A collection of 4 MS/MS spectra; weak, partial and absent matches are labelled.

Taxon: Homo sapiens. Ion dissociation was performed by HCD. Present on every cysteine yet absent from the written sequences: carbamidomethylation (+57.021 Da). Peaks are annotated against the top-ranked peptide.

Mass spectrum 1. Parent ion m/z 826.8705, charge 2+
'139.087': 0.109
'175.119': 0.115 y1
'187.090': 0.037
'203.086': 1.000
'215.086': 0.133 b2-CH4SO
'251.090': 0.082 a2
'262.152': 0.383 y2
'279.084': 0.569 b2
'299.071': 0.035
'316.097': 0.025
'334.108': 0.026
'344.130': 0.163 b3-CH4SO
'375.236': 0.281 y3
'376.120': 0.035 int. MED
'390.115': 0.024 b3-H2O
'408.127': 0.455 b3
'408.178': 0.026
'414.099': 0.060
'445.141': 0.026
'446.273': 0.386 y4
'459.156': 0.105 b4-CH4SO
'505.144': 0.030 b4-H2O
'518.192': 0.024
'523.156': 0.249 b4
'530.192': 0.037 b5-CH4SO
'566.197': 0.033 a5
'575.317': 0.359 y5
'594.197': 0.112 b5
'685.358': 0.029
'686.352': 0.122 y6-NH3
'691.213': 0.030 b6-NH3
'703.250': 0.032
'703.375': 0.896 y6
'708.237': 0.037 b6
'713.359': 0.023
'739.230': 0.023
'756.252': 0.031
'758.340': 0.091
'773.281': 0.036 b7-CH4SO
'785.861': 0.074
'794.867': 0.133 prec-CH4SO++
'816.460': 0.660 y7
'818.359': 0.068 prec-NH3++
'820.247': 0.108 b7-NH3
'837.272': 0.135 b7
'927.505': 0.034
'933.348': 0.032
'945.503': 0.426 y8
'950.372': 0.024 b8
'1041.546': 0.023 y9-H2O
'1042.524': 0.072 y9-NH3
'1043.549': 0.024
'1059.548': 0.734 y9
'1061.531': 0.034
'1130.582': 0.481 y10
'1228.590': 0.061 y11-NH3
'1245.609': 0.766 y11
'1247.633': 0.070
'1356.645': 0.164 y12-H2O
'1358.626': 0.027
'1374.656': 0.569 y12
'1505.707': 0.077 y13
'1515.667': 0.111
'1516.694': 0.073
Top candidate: M[Oxidation]MEDANEIQEALSR (0.75) / MM[Oxidation]EDANEIQEALSR (0.25)
Observed mass: 1651.726 Da

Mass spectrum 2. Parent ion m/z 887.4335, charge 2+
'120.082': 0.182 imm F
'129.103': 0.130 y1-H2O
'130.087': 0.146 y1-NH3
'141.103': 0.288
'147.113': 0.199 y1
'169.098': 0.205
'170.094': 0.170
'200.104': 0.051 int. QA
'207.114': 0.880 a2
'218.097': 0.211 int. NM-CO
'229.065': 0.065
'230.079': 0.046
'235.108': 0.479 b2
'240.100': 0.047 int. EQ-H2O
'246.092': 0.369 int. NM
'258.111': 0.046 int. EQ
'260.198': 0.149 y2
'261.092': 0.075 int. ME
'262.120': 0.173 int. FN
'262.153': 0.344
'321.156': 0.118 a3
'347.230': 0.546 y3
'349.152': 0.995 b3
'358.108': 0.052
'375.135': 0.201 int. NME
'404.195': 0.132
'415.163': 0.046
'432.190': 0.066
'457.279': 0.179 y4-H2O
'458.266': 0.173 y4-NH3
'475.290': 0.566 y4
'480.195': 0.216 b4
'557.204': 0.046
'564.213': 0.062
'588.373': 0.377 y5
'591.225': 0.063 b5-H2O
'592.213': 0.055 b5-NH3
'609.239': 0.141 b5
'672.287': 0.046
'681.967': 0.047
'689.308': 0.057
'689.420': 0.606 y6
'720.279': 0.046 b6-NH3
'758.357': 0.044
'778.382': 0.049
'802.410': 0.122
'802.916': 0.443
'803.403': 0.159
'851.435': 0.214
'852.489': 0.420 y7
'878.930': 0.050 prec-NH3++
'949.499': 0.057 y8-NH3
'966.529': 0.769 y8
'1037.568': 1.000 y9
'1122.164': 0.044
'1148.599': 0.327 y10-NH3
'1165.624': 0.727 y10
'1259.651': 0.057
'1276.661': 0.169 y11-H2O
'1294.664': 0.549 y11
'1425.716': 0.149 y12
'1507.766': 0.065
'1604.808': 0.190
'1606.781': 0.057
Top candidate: SFNMEQANYTIQSLK (0.99)
Mass error: +6.8 ppm
Matched intensity: 79%
Bond coverage: 13 of 14
Observed mass: 1772.852 Da

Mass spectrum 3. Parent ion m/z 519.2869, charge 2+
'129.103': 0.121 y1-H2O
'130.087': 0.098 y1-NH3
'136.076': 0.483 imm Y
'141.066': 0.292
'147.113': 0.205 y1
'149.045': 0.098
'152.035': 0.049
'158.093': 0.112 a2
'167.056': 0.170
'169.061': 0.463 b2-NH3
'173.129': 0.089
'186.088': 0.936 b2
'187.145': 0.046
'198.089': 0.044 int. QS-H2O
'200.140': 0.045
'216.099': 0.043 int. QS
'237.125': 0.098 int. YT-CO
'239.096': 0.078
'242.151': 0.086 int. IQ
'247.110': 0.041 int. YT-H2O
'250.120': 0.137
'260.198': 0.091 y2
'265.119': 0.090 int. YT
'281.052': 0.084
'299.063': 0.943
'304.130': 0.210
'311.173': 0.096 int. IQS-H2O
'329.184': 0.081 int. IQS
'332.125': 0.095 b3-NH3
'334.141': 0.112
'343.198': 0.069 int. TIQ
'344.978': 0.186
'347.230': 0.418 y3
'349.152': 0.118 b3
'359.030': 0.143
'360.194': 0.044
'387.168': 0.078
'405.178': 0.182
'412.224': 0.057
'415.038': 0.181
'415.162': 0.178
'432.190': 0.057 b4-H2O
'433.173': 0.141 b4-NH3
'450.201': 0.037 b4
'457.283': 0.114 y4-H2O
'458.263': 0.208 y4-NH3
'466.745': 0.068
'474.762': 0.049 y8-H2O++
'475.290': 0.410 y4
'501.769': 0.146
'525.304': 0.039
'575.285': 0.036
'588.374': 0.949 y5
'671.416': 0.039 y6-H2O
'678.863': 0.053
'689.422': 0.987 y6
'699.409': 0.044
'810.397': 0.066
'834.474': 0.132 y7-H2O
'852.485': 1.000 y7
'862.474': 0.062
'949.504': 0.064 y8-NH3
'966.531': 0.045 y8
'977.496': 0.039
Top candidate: ANYTIQSLK (0.99)
Mass error: +3.8 ppm
Matched intensity: 67%
Bond coverage: 8 of 8
Observed mass: 1036.559 Da

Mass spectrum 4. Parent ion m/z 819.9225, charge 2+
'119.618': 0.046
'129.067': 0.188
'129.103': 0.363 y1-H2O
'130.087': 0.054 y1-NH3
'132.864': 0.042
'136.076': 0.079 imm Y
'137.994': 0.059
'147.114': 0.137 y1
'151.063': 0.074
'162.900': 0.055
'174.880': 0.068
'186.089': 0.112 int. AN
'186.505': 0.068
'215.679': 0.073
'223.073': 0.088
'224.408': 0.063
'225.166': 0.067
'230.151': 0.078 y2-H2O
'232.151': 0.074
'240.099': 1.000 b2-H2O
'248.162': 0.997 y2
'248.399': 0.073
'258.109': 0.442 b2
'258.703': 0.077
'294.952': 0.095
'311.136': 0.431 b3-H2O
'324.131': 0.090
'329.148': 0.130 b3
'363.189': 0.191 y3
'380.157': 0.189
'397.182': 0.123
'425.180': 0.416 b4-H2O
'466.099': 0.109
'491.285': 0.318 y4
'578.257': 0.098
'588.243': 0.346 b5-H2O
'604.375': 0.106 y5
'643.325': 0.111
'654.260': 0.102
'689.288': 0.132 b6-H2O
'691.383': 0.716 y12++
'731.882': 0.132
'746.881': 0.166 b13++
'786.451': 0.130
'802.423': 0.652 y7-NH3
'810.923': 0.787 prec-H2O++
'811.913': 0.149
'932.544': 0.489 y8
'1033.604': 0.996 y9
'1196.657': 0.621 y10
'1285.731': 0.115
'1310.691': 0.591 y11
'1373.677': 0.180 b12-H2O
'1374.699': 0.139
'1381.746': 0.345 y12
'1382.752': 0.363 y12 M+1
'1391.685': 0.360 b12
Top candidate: EQANYTIQSLKDTK (0.99)
Mass error: +2.7 ppm
Matched intensity: 81%
Bond coverage: 10 of 13
Observed mass: 1637.830 Da